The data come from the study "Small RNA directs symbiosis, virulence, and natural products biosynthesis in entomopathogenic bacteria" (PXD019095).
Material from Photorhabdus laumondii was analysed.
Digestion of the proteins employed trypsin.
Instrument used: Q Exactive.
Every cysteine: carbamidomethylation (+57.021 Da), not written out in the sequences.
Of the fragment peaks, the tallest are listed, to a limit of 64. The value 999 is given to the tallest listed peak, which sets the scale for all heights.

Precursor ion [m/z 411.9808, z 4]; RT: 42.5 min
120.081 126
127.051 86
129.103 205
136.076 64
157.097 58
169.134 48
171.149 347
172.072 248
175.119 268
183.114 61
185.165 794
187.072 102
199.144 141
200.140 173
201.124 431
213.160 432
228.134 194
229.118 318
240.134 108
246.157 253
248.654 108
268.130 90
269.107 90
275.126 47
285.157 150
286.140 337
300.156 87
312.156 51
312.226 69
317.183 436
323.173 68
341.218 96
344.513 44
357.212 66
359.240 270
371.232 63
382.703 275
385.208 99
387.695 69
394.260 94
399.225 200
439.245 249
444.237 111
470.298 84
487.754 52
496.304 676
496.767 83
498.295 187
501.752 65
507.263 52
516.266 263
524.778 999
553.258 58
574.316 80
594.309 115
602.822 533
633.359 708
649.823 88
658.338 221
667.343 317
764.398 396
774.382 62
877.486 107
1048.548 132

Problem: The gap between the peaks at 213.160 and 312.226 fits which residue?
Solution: The gap equals 99.066 and corresponds to valine (V), which has a residue mass of 99.068.

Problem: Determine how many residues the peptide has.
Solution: A total of 15 residues.

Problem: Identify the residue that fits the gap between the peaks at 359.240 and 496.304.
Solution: That is a gap of 137.064, so it matches histidine (H) (residue mass 137.059).

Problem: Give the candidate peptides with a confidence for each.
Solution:
1) IVVEGVGNLMHHIAR | confident

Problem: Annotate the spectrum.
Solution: GV-CO internal (129.10), GV internal (157.10), VV-CO internal (171.15), GN internal (172.07), y1 (175.12), a2 (185.17), EG internal (187.07), VV internal (199.14), NL-CO internal (200.14), VE-CO internal (201.12), b2 (213.16), NL internal (228.13), VE internal (229.12), y2 (246.16), y4^2+ (248.65), VEG-H2O internal (268.13), MH internal (269.11), HH internal (275.13), GNL internal (285.16), VEG internal (286.14), b3 (312.23), y5^2+ (317.18), y3 (359.24), y6^2+ (382.70), VVEG internal (385.21), y7^2+ (439.25), a5 (470.30), y8-NH3^2+ (487.75), y4 (496.30), b5 (498.30), y9-NH3^2+ (516.27), y9^2+ (524.78), y10^2+ (574.32), y11-NH3^2+ (594.31), y11^2+ (602.82), y5 (633.36), y12-H2O^2+ (658.34), y12^2+ (667.34), y6 (764.40), y7 (877.49), y9 (1048.55)

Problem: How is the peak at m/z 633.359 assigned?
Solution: The annotation at m/z 633.359 is y5, which stands for the last 5 residues (HHIAR), charge 1+.

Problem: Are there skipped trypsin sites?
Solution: Missed sites: 0.